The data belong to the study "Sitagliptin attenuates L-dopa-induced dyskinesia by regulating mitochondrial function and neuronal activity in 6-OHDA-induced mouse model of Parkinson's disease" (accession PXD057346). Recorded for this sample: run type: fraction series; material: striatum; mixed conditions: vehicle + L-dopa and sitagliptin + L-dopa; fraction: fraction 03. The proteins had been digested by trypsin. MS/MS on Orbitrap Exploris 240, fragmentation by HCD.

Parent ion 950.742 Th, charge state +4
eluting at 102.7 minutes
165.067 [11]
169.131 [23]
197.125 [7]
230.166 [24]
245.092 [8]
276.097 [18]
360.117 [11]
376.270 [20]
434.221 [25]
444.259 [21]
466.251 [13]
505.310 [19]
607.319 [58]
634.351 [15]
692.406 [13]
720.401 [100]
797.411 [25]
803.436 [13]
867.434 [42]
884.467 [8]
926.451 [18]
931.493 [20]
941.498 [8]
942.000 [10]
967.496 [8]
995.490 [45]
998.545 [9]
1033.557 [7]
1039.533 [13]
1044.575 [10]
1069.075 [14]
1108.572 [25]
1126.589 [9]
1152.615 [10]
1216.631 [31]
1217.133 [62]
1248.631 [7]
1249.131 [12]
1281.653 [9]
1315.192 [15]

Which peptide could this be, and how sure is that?
[+229.1629]-VDYIM[+15.9949]QLPVPM[+15.9949]DAALNK[+229.1629]EELLEYEEK[+229.1629]
Est. probability: 99%

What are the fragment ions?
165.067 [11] [?]
169.131 [23] [internal-PV-CO]
197.125 [7] [internal-PV]
230.166 [24] [tag ion]
245.092 [8] [internal-PM[+15.9949]]
276.097 [18] [internal-M[+15.9949]Q]
360.117 [11] [internal-PM[+15.9949]D]
376.270 [20] [y1]
434.221 [25] [?]
444.259 [21] [b2]
466.251 [13] [?]
505.310 [19] [y2]
607.319 [58] [b3]
634.351 [15] [y3]
692.406 [13] [a4]
720.401 [100] [b4]
797.411 [25] [y4]
803.436 [13] [b5-CH4SO]
867.434 [42] [b5]
884.467 [8] [?]
926.451 [18] [y5]
931.493 [20] [b6-CH4SO]
941.498 [8] [y11++]
942.000 [10] [y11++ isotope]
967.496 [8] [a6]
995.490 [45] [b6]
998.545 [9] [?]
1033.557 [7] [y13++]
1039.533 [13] [y6]
1044.575 [10] [b7-CH4SO]
1069.075 [14] [y14++]
1108.572 [25] [b7]
1126.589 [9] [y15++]
1152.615 [10] [y7]
1216.631 [31] [y17-CH4SO++]
1217.133 [62] [y17-CH4SO++ isotope]
1248.631 [7] [y17++]
1249.131 [12] [y17++ isotope]
1281.653 [9] [y8]
1315.192 [15] [?]

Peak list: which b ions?
b2, b3, b4, b5, b6 and b7.